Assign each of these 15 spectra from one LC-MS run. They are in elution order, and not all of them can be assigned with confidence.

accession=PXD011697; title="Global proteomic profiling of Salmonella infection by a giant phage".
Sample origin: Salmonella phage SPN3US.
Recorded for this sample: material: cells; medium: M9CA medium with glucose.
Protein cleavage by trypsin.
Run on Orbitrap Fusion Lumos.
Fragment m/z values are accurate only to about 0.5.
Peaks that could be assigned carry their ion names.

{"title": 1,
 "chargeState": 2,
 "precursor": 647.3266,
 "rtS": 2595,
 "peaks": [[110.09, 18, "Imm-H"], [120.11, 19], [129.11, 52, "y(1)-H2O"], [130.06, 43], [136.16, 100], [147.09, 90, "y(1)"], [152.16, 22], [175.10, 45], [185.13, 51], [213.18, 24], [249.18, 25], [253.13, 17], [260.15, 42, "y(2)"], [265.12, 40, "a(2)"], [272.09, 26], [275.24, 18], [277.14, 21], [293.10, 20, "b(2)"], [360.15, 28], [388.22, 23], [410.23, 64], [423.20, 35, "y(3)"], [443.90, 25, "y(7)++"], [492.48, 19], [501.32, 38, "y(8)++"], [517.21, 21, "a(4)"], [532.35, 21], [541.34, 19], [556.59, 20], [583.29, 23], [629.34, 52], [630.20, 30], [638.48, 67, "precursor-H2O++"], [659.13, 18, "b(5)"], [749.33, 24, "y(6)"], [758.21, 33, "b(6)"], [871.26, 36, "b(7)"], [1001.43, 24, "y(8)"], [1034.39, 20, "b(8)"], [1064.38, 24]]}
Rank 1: YEN(+0.98)HNVIYLK
Assignment confidence: strong, 95%
Not ruled out: none in contention
Precursor error: -1.1 ppm
Bonds covered: 8 of 9
Source protein: Uncharacterized protein (SPN3US_0127, G5DEM0)
Measured neutral mass: 1292.639 Da

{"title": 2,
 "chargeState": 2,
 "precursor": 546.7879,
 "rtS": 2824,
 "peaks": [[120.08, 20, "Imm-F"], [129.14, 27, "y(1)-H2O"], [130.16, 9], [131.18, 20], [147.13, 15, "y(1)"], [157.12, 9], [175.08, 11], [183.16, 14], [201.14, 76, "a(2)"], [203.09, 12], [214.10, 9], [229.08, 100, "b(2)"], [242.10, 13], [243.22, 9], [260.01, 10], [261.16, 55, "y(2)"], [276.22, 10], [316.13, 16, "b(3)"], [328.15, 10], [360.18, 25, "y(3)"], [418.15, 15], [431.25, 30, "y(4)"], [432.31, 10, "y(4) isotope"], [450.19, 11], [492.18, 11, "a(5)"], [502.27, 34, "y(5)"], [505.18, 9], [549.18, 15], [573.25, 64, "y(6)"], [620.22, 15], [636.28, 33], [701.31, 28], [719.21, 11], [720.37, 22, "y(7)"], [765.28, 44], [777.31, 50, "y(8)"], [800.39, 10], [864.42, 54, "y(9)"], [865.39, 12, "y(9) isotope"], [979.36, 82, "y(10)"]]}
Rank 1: LN(+0.98)SGFAAAVNK
Assignment confidence: very strong, 99%
Not ruled out: none in contention
Precursor error: +0.1 ppm
Bonds covered: 10 of 10
Source protein: Uncharacterized protein (SPN3US_0054, G5DEE7)
Measured neutral mass: 1091.561 Da

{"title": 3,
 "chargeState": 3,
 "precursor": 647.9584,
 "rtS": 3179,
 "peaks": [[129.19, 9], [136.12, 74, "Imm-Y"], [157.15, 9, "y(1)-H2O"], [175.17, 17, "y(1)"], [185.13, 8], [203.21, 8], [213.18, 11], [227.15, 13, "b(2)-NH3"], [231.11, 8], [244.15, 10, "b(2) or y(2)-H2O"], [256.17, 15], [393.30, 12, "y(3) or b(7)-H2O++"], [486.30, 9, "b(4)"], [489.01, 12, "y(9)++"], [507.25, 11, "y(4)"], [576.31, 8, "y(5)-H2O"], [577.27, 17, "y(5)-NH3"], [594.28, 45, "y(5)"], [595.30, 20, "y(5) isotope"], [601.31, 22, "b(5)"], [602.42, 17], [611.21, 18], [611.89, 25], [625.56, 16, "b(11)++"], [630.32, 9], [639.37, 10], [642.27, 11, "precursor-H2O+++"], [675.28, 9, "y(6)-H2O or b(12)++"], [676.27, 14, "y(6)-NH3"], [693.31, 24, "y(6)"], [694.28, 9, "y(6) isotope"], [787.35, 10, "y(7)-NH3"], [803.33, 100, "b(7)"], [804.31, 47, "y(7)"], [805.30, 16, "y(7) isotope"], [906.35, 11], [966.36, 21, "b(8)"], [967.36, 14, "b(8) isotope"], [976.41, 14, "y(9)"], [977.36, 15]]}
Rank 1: SRIEDSDYATE(-18.01)VSNMSR
Assignment confidence: moderate, 75%
Not ruled out: SRIEDSDYAT(-18.01)EVSNMSR (very weak, 15%)
Measured neutral mass: 1940.853 Da

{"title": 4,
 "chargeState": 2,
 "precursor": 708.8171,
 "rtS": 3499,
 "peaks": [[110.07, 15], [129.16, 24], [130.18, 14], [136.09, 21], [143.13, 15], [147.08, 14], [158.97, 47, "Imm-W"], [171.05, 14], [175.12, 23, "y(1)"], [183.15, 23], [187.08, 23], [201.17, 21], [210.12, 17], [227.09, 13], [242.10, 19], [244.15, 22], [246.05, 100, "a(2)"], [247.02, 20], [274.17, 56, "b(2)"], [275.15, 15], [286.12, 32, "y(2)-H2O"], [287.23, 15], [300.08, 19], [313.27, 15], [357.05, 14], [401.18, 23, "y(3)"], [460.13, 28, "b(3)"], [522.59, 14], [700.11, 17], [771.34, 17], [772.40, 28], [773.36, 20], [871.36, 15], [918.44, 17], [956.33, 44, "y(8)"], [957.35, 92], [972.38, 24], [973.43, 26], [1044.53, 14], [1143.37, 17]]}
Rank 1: C(+57.02)LWPDDVEPER picked at isotope +1
Assignment confidence: very weak, 35%
Not ruled out: none in contention
Measured neutral mass: 1415.620 Da (M+1 peak)

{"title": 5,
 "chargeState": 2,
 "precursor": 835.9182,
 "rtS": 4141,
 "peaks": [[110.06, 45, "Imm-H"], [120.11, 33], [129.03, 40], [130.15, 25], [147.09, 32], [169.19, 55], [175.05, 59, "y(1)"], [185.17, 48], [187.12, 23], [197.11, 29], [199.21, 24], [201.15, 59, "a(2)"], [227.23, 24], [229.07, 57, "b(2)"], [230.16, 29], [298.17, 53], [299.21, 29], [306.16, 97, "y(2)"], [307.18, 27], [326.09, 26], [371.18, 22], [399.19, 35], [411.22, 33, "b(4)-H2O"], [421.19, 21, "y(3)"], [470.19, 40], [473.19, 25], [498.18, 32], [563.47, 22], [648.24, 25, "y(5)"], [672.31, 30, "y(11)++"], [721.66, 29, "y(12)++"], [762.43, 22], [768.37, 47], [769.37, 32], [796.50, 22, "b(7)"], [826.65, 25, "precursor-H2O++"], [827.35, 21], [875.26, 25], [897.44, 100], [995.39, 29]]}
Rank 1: DLVTDHDIIQVDMR picked at isotope +1
Assignment confidence: very strong, 99%
Not ruled out: none in contention
Bonds covered: 7 of 13
Measured neutral mass: 1669.822 Da (M+1 peak)

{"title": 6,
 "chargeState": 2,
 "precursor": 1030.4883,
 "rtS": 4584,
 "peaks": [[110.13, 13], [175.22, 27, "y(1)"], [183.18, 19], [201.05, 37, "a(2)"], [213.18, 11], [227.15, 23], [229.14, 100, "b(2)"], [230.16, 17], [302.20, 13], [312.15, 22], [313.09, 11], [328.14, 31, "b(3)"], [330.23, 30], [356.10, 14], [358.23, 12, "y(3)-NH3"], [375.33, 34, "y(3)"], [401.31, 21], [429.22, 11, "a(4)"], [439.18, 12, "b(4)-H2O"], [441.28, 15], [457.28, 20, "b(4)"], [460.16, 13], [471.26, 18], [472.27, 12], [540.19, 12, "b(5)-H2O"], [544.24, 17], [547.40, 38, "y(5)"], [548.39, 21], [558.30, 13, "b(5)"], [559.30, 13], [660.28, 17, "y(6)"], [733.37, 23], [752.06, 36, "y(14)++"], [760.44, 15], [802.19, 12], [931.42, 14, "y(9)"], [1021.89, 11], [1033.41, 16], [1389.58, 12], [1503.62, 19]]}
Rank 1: VEVETPEEN(+0.98)TGDVIGDLSR
Assignment confidence: weak, 40%
Not ruled out: none in contention
Measured neutral mass: 2058.962 Da

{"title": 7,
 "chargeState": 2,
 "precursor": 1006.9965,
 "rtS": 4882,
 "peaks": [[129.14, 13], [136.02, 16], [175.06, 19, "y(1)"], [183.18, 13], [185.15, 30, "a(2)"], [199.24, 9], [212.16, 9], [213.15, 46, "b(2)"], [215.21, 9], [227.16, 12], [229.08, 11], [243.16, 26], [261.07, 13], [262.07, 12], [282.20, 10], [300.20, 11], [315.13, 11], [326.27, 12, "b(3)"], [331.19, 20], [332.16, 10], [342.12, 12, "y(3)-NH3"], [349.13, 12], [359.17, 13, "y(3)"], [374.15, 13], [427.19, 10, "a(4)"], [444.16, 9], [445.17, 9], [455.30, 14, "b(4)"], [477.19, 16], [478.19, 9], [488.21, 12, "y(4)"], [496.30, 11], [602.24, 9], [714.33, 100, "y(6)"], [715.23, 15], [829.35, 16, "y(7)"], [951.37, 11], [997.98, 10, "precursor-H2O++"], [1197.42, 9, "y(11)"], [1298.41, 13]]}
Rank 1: LVIEMETN(-17.03)GTIDPEEAIR
Assignment confidence: moderate, 70%
Not ruled out: none in contention
Measured neutral mass: 2011.978 Da

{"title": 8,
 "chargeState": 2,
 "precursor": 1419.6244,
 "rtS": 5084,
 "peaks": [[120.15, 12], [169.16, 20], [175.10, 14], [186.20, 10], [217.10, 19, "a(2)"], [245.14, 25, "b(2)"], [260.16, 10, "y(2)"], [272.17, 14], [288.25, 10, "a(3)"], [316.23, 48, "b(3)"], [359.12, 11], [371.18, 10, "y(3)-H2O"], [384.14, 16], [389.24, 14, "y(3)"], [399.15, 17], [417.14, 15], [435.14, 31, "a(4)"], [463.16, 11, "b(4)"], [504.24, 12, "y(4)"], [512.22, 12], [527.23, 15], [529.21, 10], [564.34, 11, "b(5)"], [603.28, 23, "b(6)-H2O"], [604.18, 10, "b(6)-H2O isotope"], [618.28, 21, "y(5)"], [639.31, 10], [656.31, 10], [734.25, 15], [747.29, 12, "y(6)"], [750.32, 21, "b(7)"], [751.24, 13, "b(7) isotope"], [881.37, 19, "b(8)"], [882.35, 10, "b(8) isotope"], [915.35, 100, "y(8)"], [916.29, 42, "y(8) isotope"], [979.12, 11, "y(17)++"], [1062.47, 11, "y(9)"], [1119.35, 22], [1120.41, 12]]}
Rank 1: FPAFTGEMPNGDQYYGFPAENDELK picked at isotope +1
Assignment confidence: strong, 95%
Not ruled out: none in contention
Bonds covered: 13 of 24
Measured neutral mass: 2837.234 Da (M+1 peak)

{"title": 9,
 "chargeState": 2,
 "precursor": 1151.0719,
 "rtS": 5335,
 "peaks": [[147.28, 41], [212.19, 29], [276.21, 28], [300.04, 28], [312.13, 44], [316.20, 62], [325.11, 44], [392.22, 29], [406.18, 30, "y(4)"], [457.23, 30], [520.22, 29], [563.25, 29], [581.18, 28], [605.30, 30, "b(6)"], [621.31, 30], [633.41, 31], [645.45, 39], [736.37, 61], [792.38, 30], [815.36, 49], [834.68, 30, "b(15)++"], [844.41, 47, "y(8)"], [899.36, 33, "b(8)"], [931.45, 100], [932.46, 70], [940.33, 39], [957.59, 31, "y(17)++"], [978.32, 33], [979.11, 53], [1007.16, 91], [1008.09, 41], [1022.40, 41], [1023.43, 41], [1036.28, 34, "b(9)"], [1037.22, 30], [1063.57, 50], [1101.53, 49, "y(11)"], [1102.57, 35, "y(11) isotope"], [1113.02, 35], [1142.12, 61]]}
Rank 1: TGDLFAYMHYGVTPDILTSAK picked at isotope +1
Assignment confidence: weak, 55%
Not ruled out: none in contention
Measured neutral mass: 2300.129 Da (M+1 peak)

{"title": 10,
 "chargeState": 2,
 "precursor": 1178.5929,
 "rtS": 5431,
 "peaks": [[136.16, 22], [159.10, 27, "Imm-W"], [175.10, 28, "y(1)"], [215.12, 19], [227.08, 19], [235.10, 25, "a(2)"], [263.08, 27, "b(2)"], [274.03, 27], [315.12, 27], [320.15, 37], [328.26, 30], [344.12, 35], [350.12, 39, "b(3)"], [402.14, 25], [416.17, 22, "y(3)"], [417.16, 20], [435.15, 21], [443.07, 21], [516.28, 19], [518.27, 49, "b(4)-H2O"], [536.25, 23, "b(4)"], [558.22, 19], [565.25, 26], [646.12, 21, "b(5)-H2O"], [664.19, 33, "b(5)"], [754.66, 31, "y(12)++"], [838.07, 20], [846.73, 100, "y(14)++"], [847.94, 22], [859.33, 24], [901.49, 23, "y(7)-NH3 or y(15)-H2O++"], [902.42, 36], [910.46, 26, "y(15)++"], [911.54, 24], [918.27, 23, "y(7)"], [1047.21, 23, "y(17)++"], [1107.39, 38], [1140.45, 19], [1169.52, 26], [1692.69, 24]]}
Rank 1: YVSWQPSPLEHIEMLEQLR picked at isotope +1
Assignment confidence: strong, 90%
Not ruled out: none in contention
Bonds covered: 8 of 18
Measured neutral mass: 2355.171 Da (M+1 peak)

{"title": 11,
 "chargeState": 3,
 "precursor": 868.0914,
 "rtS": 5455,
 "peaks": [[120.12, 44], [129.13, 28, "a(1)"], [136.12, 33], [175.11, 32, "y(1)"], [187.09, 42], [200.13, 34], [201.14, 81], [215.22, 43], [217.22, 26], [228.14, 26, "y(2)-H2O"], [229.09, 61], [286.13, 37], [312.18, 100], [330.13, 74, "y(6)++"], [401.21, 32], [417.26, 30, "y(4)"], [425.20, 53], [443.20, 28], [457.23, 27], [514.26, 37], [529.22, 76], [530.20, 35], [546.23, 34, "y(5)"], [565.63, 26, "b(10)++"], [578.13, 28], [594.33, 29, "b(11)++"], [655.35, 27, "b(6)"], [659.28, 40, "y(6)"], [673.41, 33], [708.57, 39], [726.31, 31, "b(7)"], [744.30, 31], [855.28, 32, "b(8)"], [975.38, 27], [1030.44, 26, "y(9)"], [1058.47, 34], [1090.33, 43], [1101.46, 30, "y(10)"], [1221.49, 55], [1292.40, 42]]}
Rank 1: RGSPEQAEQM(+15.99)GISLAEELLENGAR picked at isotope +1
Assignment confidence: strong, 90%
Not ruled out: none in contention
Bonds covered: 11 of 23
Measured neutral mass: 2601.252 Da (M+1 peak)

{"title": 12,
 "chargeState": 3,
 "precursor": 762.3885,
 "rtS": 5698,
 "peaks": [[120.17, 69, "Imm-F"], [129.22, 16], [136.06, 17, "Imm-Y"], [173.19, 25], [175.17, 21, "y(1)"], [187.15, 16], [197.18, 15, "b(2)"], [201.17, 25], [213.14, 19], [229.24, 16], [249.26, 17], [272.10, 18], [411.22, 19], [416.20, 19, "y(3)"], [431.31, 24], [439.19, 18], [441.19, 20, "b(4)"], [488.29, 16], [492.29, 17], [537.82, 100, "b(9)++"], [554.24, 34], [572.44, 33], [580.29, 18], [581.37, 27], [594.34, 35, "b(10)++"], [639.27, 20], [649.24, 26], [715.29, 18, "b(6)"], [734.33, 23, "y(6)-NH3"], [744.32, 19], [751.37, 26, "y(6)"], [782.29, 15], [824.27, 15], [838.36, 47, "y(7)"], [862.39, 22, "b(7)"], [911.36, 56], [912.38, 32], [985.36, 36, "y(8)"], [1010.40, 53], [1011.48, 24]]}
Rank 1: (+26.02)-LGMLHHFPDLLFSGYDIQR
Assignment confidence: strong, 85%
Not ruled out: none in contention
Precursor error: -1.1 ppm
Bonds covered: 11 of 18
Measured neutral mass: 2284.144 Da

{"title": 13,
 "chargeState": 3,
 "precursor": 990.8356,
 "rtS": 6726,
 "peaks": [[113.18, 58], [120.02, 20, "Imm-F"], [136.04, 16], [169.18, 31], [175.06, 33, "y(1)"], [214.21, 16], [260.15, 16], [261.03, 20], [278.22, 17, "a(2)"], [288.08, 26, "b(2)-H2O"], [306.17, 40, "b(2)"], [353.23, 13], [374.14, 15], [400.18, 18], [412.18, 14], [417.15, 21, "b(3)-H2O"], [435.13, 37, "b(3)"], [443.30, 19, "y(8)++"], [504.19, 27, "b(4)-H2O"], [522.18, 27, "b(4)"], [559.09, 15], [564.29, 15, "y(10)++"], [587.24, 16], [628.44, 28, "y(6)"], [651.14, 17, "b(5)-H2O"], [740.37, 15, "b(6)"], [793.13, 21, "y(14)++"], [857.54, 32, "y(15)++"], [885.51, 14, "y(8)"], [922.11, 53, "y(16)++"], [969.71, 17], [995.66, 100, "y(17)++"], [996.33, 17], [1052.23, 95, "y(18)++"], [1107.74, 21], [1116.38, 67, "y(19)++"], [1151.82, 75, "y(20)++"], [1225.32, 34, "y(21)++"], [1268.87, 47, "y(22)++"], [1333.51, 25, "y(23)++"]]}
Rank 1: (+57.02)-M(+15.99)TESFAQLFEESLKEIETRPGSIVR
Assignment confidence: moderate, 75%
Not ruled out: none in contention
Measured neutral mass: 2969.485 Da

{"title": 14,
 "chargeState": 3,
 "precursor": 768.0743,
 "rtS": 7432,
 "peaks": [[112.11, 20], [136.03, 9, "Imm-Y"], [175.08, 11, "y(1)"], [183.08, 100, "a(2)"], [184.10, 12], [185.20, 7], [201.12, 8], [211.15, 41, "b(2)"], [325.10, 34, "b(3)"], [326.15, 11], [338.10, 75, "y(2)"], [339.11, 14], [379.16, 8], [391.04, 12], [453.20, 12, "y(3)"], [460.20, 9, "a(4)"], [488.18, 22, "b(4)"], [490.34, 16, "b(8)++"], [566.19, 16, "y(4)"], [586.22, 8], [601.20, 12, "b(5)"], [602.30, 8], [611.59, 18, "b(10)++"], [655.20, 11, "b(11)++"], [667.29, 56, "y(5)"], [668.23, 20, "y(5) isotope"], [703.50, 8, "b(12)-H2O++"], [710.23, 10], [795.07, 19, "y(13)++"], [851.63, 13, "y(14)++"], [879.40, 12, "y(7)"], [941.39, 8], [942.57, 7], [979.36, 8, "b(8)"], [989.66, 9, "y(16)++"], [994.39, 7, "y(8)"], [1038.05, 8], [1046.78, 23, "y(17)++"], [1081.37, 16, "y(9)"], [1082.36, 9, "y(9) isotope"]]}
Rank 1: (+26.02)-ALNYLIHQLESDIVTIDYR
Assignment confidence: strong, 90%
Not ruled out: none in contention
Precursor error: +0.2 ppm
Bonds covered: 14 of 18
Measured neutral mass: 2301.201 Da

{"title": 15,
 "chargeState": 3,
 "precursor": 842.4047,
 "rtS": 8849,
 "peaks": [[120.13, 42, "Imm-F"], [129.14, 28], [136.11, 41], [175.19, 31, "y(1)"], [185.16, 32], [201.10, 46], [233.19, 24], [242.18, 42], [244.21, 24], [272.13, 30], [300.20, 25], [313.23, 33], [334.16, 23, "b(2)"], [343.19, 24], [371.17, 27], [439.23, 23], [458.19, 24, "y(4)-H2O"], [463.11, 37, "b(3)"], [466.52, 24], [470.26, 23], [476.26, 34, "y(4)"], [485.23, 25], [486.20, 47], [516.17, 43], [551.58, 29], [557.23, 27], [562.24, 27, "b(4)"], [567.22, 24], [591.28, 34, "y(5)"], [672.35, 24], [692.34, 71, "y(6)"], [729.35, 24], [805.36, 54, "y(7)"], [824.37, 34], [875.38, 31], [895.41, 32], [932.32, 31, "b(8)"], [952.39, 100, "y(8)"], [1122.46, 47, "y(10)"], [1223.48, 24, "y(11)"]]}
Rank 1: W(+31.99)DEVGVDVVAEATGIFLTDETAR
Assignment confidence: strong, 85%
Not ruled out: none in contention
Precursor error: -1.8 ppm
Bonds covered: 12 of 22
Measured neutral mass: 2524.192 Da